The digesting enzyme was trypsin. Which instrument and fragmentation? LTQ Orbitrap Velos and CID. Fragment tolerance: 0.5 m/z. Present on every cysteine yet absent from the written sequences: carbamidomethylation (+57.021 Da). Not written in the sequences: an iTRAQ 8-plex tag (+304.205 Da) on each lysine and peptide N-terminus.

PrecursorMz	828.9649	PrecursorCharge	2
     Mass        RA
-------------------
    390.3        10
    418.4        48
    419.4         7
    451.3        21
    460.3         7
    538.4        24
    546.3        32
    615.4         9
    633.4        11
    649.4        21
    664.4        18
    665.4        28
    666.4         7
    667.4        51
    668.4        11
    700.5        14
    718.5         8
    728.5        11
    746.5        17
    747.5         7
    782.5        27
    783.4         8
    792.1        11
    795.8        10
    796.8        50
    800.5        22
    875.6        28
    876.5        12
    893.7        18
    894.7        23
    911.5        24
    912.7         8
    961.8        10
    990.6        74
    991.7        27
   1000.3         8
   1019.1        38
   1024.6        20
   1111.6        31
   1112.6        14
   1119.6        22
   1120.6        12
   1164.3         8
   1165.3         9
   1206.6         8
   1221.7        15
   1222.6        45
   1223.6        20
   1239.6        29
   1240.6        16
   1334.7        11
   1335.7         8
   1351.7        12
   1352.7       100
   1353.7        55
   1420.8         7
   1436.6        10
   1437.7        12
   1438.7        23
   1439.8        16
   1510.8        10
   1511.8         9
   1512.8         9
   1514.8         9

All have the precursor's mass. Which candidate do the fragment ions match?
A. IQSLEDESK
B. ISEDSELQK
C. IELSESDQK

Choose A, IQSLEDESK.

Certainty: confident
Matched peaks:
a1 390.3
b1 418.4
b1 isotope 419.4
y1 451.3
y2 538.4
b2 546.3
b3-H2O 615.4
b3 633.4
y3-H2O 649.4
y3 667.4
y3 isotope 668.4
a4 718.5
b4-H2O 728.5
b4 746.5
b4 isotope 747.5
y4 782.5
y4 isotope 783.4
b5 875.6
b5 isotope 876.5
y5 911.5
y5 isotope 912.7
b6 990.6
b6 isotope 991.7
y6 1024.6
y7 1111.6
y7 isotope 1112.6
b7 1119.6
b7 isotope 1120.6
b8 1206.6
y8-H2O 1221.7
y8-NH3 1222.6
y8-NH3 isotope 1223.6
y8 1239.6
y8 isotope 1240.6